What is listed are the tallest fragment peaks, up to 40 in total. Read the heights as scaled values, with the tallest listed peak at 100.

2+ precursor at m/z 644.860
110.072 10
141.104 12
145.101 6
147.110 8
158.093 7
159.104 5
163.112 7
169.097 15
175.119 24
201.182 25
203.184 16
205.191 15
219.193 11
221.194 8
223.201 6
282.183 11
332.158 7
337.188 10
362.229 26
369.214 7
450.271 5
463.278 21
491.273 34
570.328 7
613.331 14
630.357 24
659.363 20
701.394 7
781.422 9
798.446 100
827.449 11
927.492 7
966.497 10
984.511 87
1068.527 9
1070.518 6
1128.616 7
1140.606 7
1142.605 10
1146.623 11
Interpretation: (itraq8)-GEPAPALSSR - confident
Monoisotopic mass: 1287.7090 Da | Backbone bonds with an ion: 6 of 9 | Order not shown by the fragments: P5-A6, L7-S9
Peak labels: 158.09 [y1-NH3], 169.10 [internal-PA], 175.12 [y1], 282.18 [internal-PAL], 332.16 [y3-NH3], 337.19 [internal-PAPA], 362.23 [b1], 369.21 [internal-PALS], 450.27 [internal-PAPAL], 463.28 [a2], 491.27 [b2], 570.33 [b3-H2O], 613.33 [y6-NH3], 630.36 [y6], 659.36 [b4], 701.39 [y7], 781.42 [y8-NH3], 798.45 [y8], 827.45 [b6], 927.49 [y9]

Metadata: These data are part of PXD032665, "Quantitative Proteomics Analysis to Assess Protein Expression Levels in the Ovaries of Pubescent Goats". Sample species: Capra hircus. The sample: strain: Anhui white goat; material: ovary; itraq mix: prepubertal and pubertal ovaries. Digest: trypsin. Analysis was carried out on Q Exactive HF.